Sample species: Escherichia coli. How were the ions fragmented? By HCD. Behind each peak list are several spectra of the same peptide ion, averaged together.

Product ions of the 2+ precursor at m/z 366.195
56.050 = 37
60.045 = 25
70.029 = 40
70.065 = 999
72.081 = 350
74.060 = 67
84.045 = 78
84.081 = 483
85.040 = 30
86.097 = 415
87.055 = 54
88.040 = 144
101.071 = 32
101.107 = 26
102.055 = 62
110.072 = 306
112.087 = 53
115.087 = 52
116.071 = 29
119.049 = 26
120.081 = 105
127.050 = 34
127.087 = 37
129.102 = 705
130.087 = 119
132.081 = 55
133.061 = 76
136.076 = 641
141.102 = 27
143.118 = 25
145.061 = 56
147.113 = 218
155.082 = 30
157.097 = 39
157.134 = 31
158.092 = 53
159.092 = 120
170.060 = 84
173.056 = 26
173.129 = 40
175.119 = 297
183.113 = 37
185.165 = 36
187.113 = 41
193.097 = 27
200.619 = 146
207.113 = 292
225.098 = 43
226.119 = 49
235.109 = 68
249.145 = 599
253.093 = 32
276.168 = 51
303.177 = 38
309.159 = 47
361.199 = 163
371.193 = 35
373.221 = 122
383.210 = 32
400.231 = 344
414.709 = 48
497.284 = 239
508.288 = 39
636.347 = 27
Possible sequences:
  YAPPGAR | probable, 95%
Protein: D-alanyl-D-alanine-carboxypeptidase/endopeptidase AmpH (ampH, P0AD70)
Location: 115-121
Order taken from the database: Y1-A2, G5-A6
What each peak is: 175.12 [y1+], 303.18 [y3+], 400.23 [y4+], 200.62 [y4++], 497.28 [y5+], 249.15 [y5++], 235.11 [b2+], 158.09 [y1-NH3+], 207.11 [a2+], 127.09 [PG-CO internal], 155.08 [PG internal], 226.12 [PGA internal], 70.07 [imm(P)], 112.09 [imm(R-NH3)], 136.08 [imm(Y)]